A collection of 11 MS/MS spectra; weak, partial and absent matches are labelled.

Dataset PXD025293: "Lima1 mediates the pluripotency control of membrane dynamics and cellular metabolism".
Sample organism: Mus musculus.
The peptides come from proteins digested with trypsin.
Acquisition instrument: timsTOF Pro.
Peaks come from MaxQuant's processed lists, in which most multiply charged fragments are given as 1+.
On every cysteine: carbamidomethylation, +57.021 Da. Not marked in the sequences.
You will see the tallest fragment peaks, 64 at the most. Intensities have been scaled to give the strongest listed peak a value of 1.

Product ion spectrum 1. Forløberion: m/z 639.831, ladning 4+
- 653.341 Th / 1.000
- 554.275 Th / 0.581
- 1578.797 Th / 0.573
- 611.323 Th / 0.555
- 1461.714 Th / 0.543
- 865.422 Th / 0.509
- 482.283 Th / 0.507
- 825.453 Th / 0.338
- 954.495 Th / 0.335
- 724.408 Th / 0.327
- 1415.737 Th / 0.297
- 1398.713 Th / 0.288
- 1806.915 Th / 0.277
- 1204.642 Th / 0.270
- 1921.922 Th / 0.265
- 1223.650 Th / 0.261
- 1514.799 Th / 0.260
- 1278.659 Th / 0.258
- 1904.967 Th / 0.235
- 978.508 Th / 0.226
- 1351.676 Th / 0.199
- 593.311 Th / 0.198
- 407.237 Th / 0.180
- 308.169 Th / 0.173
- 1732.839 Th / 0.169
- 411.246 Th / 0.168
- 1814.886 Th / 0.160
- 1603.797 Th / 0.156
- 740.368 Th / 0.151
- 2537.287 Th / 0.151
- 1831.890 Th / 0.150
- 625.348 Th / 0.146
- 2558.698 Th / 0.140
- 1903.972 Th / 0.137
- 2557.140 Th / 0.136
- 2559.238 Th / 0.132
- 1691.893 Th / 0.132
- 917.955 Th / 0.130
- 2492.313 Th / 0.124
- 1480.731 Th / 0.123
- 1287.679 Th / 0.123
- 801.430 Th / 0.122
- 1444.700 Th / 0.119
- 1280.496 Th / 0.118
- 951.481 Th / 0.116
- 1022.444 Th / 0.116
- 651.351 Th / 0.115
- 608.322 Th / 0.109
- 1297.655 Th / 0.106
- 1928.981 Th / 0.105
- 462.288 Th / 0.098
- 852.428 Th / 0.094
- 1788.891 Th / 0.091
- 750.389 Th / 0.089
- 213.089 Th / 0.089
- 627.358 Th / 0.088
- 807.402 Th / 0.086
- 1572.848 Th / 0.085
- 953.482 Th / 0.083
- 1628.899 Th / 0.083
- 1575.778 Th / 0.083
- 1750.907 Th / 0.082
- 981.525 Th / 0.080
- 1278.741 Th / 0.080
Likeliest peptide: GLHVM(ox)VPDIVQM(ox)HIETLEAVHR
Estimated confidence: almost certain
Mods: oxidation on M5 and oxidation on M12; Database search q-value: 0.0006; Source protein: Myotubularin-related protein 5 (Sbf1, Q6ZPE2); Taxon: Mus musculus; Neutral mass: 2555.295 Da
Assignments: internal PD at 213.089, b3 at 308.169, b4 at 407.237, y3 at 411.246, y4 at 482.283, b5 at 554.275, y5-H2O at 593.311, y5 at 611.323, a6 at 625.348, b6 at 653.341, y6 at 724.408, y12 2+ at 740.368, b7 at 750.389, y7 at 825.453, b8 at 865.422, y8 at 954.495, b9 at 978.508, y10 at 1204.642, precursor 2+ at 1278.659, y11-CH4SO at 1287.679, y11 at 1351.676, y12-CH4SO at 1415.737, y12-H2O at 1461.714, y13-CH4SO at 1514.799, y13 at 1578.797, y14 at 1691.893, y15-H2O at 1788.891, y15 at 1806.915, b16-H2O at 1814.886, y16 at 1903.972, y16 iso1 at 1904.967, b17-NH3 at 1928.981

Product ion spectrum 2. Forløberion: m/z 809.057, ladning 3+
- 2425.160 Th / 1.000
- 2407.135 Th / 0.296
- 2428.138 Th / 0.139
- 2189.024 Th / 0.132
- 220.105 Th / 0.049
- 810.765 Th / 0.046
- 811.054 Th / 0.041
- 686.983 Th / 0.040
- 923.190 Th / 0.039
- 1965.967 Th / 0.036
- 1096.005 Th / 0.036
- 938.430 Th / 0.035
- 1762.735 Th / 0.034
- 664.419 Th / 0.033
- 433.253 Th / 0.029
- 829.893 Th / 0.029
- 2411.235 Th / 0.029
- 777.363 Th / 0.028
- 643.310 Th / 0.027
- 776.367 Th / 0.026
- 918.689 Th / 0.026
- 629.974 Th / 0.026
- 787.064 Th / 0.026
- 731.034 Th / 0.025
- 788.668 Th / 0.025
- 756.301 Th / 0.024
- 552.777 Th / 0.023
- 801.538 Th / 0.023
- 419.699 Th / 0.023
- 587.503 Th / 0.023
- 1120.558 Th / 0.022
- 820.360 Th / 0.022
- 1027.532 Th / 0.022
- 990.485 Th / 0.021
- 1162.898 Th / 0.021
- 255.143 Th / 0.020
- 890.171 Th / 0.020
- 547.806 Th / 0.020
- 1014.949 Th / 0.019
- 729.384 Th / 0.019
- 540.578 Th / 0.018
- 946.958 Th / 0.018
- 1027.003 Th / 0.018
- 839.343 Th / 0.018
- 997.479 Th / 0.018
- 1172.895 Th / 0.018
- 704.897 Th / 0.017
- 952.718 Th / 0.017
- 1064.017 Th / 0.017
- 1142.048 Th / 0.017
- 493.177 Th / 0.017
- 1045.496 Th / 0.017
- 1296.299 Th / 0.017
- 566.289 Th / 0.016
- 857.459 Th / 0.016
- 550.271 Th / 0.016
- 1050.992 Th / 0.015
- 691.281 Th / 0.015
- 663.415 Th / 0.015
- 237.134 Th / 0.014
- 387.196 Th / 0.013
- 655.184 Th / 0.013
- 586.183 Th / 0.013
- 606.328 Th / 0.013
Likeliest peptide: VHTIVISVQHDEEVCLDEM(ox)R
Estimated confidence: about even
Neutral mass: 2424.149 Da
Assignments: b2 at 237.134, y3-CH4SO at 387.196, b4-H2O at 433.253, b11-H2O 2+ at 606.328, b6 at 663.415, y6 at 839.343, y15 2+ at 938.430, y14 at 1762.735, y18 at 2189.024, precursor at 2425.160

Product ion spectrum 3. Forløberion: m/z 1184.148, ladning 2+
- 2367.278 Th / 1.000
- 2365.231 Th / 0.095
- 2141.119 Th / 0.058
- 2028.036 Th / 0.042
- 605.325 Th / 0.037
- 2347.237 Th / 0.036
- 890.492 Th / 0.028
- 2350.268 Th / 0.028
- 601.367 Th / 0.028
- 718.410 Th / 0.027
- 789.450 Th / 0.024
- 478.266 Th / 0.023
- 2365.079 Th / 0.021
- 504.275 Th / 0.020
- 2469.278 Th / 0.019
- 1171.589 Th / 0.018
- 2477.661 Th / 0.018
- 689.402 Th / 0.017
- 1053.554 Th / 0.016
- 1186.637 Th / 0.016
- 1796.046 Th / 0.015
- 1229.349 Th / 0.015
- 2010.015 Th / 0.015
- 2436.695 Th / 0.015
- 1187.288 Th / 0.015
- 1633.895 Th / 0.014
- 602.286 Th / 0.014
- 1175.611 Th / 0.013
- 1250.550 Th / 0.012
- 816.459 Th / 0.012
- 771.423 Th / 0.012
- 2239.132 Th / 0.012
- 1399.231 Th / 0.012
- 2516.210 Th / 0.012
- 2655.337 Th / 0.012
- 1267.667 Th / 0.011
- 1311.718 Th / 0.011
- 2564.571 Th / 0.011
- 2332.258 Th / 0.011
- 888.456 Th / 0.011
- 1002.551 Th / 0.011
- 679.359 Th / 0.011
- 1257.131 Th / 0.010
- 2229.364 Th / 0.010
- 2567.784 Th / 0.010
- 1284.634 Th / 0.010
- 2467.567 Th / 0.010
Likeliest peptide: IILGGFSQGGALSLYTALTTQQK
Estimated confidence: highly likely
Mods: none; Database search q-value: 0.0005; Source protein: Acyl-protein thioesterase 1 (Lypla1, P97823); Taxon: Mus musculus; Neutral mass: 2366.281 Da
Assignments: y4 at 504.275, b6 at 601.367, y5 at 605.325, y6 at 718.410, y7 at 789.450, b8 at 816.459, y8 at 890.492, y9 at 1053.554, y20-H2O at 2010.015, y20 at 2028.036, y21 at 2141.119, precursor at 2367.278

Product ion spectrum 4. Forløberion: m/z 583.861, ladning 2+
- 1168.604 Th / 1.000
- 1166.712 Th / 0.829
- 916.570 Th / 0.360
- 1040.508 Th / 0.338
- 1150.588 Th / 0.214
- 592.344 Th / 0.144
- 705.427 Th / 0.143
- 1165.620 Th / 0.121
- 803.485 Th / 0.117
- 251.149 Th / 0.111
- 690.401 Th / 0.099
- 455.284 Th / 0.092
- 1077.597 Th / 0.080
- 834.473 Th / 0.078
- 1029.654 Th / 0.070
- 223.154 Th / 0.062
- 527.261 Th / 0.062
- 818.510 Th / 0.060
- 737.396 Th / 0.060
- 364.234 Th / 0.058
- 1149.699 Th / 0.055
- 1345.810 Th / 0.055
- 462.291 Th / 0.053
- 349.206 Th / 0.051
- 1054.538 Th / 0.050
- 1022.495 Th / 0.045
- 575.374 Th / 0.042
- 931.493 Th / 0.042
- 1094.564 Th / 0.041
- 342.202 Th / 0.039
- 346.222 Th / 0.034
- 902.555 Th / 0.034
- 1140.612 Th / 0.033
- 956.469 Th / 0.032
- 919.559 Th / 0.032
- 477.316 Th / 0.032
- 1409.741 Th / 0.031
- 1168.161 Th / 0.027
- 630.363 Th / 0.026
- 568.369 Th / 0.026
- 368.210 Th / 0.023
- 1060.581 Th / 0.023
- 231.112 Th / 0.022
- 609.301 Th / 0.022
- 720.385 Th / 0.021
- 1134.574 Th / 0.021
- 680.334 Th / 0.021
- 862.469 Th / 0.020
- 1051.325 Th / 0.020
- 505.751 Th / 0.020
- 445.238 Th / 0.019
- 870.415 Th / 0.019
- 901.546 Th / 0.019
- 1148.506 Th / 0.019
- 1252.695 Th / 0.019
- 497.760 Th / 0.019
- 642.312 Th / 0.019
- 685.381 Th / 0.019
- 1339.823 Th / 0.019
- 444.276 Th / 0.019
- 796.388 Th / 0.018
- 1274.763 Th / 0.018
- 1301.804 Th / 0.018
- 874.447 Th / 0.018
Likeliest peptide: HIIIDILTTK
Estimated confidence: almost certain
Mods: none; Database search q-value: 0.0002; Source protein: Cytoskeleton-associated protein 2 (Ckap2, Q3V1H1); Taxon: Mus musculus; Neutral mass: 1165.707 Da
Assignments: a2 at 223.154, b2 at 251.149, internal IID at 342.202, b3-H2O at 346.222, y3 at 349.206, b3 at 364.234, y4-H2O at 444.276, internal IIID at 455.284, y4 at 462.291, b4 at 477.316, y5 at 575.374, b5 at 592.344, y6 at 690.401, b6 at 705.427, y7 at 803.485, b7 at 818.510, b8-H2O at 901.546, y8 at 916.570, b8 at 919.559, y9 at 1029.654, precursor at 1166.712

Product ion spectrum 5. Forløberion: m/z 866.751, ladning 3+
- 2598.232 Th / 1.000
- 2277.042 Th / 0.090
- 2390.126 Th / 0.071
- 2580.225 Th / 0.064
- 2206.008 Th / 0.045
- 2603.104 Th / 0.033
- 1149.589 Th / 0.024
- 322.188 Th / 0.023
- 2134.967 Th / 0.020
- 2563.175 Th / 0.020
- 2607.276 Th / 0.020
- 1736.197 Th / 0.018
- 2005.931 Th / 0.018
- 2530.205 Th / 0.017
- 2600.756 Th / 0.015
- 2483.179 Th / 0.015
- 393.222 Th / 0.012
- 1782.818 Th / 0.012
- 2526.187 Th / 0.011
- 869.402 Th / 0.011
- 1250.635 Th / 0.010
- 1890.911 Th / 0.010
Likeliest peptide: AHLAAEDSFYGWTPVHWAAHFGK
Estimated confidence: highly likely
Mods: none; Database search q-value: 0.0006; Source protein: Ankyrin repeat domain-containing protein 10 (Ankrd10, Q99LW0); Taxon: Mus musculus; Neutral mass: 2597.231 Da
Assignments: b3 at 322.188, b4 at 393.222, y10 at 1149.589, y11 at 1250.635, b16 at 1782.818, y16 at 1890.911, y17 at 2005.931, y18 at 2134.967, y19 at 2206.008, y20 at 2277.042, y21 at 2390.126, precursor at 2598.232

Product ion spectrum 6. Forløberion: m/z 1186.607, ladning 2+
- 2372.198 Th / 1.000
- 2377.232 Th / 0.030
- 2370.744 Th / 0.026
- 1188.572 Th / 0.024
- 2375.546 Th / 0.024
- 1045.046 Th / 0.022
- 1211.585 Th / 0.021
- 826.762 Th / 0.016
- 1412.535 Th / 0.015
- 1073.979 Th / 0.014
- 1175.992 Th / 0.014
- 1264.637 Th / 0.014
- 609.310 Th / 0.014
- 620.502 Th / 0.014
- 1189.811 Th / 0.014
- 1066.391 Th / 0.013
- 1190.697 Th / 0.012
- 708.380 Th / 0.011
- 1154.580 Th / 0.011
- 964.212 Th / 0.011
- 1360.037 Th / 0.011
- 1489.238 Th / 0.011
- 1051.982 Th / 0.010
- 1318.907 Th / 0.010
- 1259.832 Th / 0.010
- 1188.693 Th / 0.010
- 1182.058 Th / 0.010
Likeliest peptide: FHPNLVVGGTYSGQIVLWDNR
Estimated confidence: about even
Neutral mass: 2371.199 Da
Assignments: b5 at 609.310, b6 at 708.380

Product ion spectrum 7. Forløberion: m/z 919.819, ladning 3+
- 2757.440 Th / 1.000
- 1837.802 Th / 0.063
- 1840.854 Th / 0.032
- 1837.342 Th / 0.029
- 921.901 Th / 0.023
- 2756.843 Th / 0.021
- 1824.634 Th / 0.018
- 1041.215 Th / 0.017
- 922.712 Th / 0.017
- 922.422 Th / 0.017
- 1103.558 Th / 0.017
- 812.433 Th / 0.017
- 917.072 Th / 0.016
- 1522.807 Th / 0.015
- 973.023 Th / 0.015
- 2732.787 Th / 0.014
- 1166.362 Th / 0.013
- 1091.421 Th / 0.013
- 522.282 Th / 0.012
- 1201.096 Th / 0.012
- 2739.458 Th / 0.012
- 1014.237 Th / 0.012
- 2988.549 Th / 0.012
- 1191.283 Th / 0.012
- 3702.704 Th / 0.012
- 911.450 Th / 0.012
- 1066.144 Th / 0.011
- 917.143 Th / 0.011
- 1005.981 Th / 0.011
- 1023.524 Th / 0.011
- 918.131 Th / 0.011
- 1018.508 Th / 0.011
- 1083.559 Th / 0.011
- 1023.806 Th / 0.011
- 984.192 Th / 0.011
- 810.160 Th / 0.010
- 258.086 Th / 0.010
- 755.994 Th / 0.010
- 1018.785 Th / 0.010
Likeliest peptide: FRPVPGSALQIFELCTQEQGKPVR
Estimated confidence: about even
Neutral mass: 2756.435 Da
Assignments: b8 at 812.433, b17 2+ at 973.023, precursor at 2757.440

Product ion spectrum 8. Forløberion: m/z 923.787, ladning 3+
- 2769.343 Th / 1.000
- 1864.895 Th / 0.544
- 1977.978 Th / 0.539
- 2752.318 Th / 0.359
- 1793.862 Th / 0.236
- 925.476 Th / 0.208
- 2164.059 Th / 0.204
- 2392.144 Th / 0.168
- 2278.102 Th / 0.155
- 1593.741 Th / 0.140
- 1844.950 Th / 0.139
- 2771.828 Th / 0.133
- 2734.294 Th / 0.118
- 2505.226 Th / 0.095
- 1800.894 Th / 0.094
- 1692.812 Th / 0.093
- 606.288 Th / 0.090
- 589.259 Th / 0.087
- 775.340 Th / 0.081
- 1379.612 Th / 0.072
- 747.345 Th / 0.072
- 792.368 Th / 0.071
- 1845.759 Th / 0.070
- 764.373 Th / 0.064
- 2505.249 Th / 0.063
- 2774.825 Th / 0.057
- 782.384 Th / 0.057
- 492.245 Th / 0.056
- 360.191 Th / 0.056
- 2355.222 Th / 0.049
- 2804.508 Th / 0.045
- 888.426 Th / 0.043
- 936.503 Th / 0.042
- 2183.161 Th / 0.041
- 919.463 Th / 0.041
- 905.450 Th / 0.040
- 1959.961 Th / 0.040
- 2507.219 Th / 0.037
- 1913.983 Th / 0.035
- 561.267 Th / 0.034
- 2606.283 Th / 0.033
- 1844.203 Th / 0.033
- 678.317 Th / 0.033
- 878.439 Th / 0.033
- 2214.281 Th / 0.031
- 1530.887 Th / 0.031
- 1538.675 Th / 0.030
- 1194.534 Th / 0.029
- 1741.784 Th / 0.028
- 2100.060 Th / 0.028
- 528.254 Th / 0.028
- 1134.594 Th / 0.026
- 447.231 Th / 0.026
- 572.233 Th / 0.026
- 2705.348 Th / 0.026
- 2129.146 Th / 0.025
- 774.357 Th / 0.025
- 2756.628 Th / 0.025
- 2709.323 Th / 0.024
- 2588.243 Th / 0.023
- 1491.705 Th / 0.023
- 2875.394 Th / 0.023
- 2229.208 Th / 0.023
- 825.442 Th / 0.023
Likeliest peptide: YTLNNWLATVTLGQAGM(ox)HATYYHK
Estimated confidence: almost certain
Mods: oxidation on M17; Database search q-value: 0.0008; Source protein: Mitochondrial import receptor subunit TOM40 homolog (Tomm40, Q9QYA2); Taxon: Mus musculus; Neutral mass: 2768.339 Da
Assignments: b3-H2O at 360.191, y3 at 447.231, b4 at 492.245, internal LNNW at 528.254, b5-NH3 at 589.259, b5 at 606.288, y6-H2O at 764.373, b6-H2O at 774.357, b6-NH3 at 775.340, y6 at 782.384, b6 at 792.368, b7-NH3 at 888.426, b7 at 905.450, y10 at 1194.534, y12 at 1379.612, y14 at 1593.741, y15 at 1692.812, y16 at 1793.862, y17-CH4SO at 1800.894, y17 at 1864.895, y18-CH4SO at 1913.983, y18-H2O at 1959.961, y18 at 1977.978, y19-CH4SO at 2100.060, y19 at 2164.059, y20 at 2278.102, y21 at 2392.144, y22 at 2505.226, y23 at 2606.283, precursor at 2769.343

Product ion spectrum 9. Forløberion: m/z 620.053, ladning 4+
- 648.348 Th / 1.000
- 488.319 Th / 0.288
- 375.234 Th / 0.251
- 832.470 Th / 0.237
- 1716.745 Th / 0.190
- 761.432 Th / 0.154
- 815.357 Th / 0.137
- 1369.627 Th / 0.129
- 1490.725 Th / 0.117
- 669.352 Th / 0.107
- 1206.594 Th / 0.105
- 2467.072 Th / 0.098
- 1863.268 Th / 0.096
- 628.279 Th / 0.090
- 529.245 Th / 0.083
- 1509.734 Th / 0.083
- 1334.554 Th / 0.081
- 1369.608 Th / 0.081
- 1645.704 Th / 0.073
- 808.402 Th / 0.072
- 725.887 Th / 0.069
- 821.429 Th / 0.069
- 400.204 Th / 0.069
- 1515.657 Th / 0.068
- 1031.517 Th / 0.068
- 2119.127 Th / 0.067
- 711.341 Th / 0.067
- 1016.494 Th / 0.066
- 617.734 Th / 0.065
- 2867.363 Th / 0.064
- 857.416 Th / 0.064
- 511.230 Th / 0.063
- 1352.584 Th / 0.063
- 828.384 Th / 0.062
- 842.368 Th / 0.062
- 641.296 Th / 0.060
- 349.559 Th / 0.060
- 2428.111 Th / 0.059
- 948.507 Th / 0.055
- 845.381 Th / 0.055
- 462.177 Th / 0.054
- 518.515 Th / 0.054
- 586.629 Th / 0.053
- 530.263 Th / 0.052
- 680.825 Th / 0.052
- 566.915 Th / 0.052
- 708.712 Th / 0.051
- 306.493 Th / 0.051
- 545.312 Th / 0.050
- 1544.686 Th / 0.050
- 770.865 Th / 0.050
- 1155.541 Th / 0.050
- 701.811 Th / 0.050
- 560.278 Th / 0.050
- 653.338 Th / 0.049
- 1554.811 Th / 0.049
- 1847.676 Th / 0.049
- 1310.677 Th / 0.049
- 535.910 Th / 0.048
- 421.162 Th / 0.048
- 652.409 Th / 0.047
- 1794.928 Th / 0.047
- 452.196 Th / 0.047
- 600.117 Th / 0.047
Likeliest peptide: NPSKPHFNHYM(ox)FEAICLSIR
Estimated confidence: highly likely
Mods: oxidation on M11; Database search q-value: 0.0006; Source protein: Exportin-2 (Cse1l, Q9ERK4); Taxon: Mus musculus; Neutral mass: 2476.183 Da
Assignments: y3 at 375.234, y4 at 488.319, b9 2+ at 530.263, y5 at 648.348, y6 at 761.432, b7 at 808.402, y7 at 832.470, b11-NH3 at 1352.584, b11 at 1369.608, b13 at 1645.704, b14 at 1716.745

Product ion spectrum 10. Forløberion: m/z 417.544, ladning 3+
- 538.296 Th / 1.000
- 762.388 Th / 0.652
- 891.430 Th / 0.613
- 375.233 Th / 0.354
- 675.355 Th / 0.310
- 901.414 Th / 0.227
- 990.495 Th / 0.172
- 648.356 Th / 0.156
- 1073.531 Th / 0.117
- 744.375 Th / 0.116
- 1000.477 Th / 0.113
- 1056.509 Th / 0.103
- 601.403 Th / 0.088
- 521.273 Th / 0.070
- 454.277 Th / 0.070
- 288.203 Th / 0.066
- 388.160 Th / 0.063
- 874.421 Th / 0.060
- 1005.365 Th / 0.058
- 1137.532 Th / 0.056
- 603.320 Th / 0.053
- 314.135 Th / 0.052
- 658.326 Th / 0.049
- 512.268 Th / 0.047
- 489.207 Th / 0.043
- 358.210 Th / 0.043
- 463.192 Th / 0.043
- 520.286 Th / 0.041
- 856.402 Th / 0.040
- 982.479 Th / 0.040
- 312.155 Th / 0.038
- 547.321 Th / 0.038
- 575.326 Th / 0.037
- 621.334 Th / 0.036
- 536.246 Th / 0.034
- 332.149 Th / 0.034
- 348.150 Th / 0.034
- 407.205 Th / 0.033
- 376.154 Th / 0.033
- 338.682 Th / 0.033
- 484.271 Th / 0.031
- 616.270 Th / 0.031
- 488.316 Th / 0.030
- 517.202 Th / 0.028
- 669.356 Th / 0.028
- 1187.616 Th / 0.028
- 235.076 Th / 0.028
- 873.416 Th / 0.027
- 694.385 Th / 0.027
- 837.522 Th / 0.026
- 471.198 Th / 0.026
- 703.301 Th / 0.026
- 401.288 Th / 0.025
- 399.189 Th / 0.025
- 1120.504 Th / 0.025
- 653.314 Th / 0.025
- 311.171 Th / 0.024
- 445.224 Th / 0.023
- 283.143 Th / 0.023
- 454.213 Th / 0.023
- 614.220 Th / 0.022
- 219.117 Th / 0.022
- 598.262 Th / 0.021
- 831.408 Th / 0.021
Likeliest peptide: LM(ox)VESHYSLR
Estimated confidence: almost certain
Mods: oxidation on M2; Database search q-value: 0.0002; Source protein: Galactokinase (Galk1, Q9R0N0); Taxon: Mus musculus; Neutral mass: 1249.610 Da
Assignments: y2 at 288.203, y3-NH3 at 358.210, y3 at 375.233, internal M(ox)VE at 376.154, internal SHY at 388.160, b5-CH4SO at 512.268, internal ESHY at 517.202, y4-H2O at 520.286, y4-NH3 at 521.273, y4 at 538.296, y5-NH3 at 658.326, y5 at 675.355, y6-H2O at 744.375, y6 at 762.388, y7-H2O at 873.416, y7 at 891.430, y8 at 990.495, y9-CH4SO at 1073.531, y9-NH3 at 1120.504, y9 at 1137.532

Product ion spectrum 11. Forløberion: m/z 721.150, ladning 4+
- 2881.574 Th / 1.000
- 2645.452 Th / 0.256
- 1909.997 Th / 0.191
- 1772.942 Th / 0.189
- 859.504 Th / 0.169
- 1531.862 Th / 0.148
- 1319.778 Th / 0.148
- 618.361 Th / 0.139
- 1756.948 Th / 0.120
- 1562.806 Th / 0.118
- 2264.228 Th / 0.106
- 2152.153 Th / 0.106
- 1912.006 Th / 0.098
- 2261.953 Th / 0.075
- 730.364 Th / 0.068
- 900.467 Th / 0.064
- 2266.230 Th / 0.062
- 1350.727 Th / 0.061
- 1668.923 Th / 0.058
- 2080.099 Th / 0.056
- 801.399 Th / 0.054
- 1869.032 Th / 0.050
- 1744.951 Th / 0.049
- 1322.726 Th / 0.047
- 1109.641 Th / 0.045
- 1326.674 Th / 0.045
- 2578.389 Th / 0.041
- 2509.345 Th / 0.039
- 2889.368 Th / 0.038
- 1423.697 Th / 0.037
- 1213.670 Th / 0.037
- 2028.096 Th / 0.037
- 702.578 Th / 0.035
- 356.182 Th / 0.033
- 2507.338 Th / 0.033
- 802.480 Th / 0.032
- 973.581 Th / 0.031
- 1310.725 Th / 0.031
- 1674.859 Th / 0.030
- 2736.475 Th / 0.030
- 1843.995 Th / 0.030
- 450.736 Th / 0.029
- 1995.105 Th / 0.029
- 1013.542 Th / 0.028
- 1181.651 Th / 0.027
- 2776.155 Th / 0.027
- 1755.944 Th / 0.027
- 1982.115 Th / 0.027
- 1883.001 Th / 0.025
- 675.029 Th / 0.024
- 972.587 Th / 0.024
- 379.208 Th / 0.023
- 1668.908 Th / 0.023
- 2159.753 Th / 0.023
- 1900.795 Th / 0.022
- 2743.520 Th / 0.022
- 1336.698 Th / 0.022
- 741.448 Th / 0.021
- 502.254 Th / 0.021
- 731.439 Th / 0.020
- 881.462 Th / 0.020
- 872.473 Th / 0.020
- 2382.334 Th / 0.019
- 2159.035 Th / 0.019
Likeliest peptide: HVHQIDAVLLSHPDPLHLGALPFAVGK
Estimated confidence: almost certain
Mods: none; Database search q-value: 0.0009; Source protein: Cleavage and polyadenylation specificity factor subunit 2 (Cpsf2, O35218); Taxon: Mus musculus; Neutral mass: 2880.571 Da
Assignments: b3-H2O at 356.182, internal HQI at 379.208, b8 2+ at 450.736, b4 at 502.254, y6 at 618.361, b18 3+ at 675.029, b6 at 730.364, y7 at 731.439, b7 at 801.399, y8 at 802.480, y9 at 859.504, a8 at 872.473, b8 at 900.467, y10 at 972.587, b9 at 1013.542, y11 at 1109.641, b11 at 1213.670, y13 at 1319.778, a12 at 1322.726, b12 at 1350.727, y15 at 1531.862, b14 at 1562.806, y16 at 1668.923, a16 at 1744.951, y17 at 1755.944, b16 at 1772.942, y18 at 1869.032, b17 at 1909.997, y19 at 1982.115, b19 at 2080.099, b21 at 2264.228, y25 at 2645.452, precursor at 2881.574